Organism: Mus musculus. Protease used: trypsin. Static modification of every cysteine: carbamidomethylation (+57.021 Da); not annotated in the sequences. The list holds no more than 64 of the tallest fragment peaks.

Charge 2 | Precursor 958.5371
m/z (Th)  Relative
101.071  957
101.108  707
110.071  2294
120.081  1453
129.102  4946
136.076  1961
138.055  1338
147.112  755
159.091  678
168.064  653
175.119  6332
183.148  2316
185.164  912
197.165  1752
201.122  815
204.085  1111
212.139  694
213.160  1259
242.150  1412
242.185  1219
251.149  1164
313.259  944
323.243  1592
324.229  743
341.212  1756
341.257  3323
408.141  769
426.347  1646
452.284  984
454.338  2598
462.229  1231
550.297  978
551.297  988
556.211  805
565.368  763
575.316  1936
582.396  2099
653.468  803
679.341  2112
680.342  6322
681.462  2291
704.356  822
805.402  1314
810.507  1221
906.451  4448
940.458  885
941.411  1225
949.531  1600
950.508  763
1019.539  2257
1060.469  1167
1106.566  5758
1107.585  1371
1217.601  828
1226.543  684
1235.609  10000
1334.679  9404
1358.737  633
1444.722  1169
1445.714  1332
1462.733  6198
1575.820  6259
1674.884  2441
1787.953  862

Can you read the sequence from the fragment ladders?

A neutral mass of 1915.060 Da follows from the precursor at m/z 958.5371 with charge 2+.

Reading from the C-terminal end, the y series starts at water plus a proton (19.018):
y1 175.119: +156.101 = R
y? 462.229: +287.110 = a mass that would fit T + W
y? 575.316: +113.087 = L/I
y? 704.356: +129.040 = E
y? 805.402: +101.046 = T
y? 906.451: +101.049 = T
y? 1019.539: +113.088 = L/I
y? 1106.566: +87.027 = S
y? 1235.609: +129.043 = E
y? 1334.679: +99.070 = V
y? 1462.733: +128.054 = Q
y? 1575.820: +113.087 = L/I
y? 1674.884: +99.064 = V
y? 1787.953: +113.069 = L/I
From the last y ion up to MH+: 128.11 = K

Reading from the N-terminal end, the b series starts at a proton (1.007):
b2 242.185: +241.178 = a mass that would fit K + L/I
b3 341.257: +99.072 = V
b4 454.338: +113.081 = L/I
b5 582.396: +128.058 = Q
b6 681.462: +99.066 = V
b7 810.507: +129.045 = E

Combined: KLVLQVESLTTEL{287.110}R. These steps give only the mass of each gap. L is written for L/I.

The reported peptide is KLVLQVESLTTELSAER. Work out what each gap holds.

287.110 = SAE (calculated 287.112)
The peptide's calculated mass is 1915.063 Da.

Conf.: 0.99
Labelled peaks: 101.071 = imm(Q), 101.108 = a1, 175.119 = y1, 185.164 = internal LV-CO, 201.122 = internal SL, 213.160 = internal LV, 242.150 = internal LQ, 242.185 = b2, 313.259 = a3, 323.243 = b3-H2O, 324.229 = b3-NH3, 341.257 = b3, 454.338 = b4, 462.229 = y4, 565.368 = b5-NH3, 575.316 = y5, 582.396 = b5, 653.468 = a6, 681.462 = b6, 704.356 = y6, 805.402 = y7, 810.507 = b7, 906.451 = y8, 949.531 = precursor-H2O^2, 1019.539 = y9, 1106.566 = y10, 1217.601 = y11-H2O, 1235.609 = y11, 1334.679 = y12, 1444.722 = y13-H2O, 1445.714 = y13-NH3, 1462.733 = y13, 1575.820 = y14, 1674.884 = y15, 1787.953 = y16